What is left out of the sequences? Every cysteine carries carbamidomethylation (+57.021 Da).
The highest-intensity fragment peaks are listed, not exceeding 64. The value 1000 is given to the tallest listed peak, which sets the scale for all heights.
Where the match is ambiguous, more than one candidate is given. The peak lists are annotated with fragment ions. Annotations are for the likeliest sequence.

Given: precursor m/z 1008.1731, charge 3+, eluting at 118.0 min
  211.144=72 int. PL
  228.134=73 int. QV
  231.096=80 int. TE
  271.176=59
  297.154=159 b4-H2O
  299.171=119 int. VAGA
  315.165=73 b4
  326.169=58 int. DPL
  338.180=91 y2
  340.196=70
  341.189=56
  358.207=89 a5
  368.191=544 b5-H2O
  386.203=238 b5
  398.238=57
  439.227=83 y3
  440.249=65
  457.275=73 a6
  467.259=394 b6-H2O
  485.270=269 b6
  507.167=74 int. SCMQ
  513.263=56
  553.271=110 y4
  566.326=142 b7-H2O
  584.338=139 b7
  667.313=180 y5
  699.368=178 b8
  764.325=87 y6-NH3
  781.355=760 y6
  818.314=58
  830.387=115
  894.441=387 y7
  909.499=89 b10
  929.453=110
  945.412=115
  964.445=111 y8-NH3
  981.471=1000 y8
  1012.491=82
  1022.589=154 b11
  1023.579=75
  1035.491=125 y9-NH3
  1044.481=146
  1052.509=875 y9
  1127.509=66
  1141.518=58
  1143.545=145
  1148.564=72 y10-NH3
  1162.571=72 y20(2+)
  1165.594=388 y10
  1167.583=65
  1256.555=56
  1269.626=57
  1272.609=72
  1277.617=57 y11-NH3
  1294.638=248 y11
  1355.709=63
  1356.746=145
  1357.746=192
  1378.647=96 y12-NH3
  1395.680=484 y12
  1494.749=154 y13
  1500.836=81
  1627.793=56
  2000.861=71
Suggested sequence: SVAGAVVDPLLSCMQVTELASLNNNTYR
Match confidence: 0.99
Other candidates: none in contention
Mods: only the fixed ones
Cleavages seen: 19 of 27
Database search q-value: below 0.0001
Order not shown by the fragments: S1-G4, P9-L10, S12-Q15, Y27-R28

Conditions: The sample was sourced from Bacillus atrophaeus ATCC 9372. The sample: strain: ATCC 9372; material: spores; extract: SDS-PAGE single band, trypsin digest. Digested with trypsin. The peptides were measured on Q Exactive HF.